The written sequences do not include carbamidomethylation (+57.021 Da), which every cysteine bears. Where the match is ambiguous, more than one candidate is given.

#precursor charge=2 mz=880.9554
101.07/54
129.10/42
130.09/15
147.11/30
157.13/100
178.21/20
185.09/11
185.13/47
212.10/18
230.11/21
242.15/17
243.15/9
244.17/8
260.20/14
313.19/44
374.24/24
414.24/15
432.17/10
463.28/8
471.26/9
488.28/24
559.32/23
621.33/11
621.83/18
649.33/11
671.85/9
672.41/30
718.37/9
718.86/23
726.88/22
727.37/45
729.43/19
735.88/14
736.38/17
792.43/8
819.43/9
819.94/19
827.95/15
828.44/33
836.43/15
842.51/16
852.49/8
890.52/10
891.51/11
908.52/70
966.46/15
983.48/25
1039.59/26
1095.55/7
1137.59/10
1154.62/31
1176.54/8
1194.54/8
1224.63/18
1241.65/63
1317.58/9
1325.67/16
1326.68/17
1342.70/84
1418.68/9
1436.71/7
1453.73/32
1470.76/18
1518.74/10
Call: no confident match

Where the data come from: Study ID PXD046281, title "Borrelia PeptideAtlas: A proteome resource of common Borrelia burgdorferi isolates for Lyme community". Taxon: Borreliella burgdorferi. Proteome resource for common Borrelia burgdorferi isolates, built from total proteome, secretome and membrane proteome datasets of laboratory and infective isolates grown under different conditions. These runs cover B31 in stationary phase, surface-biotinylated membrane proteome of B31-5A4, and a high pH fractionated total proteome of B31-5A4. Sample conditions: run type: fraction series; strain: B31-5A4; extract: total proteome, high pH reversed-phase fractionation; fraction: fraction 8.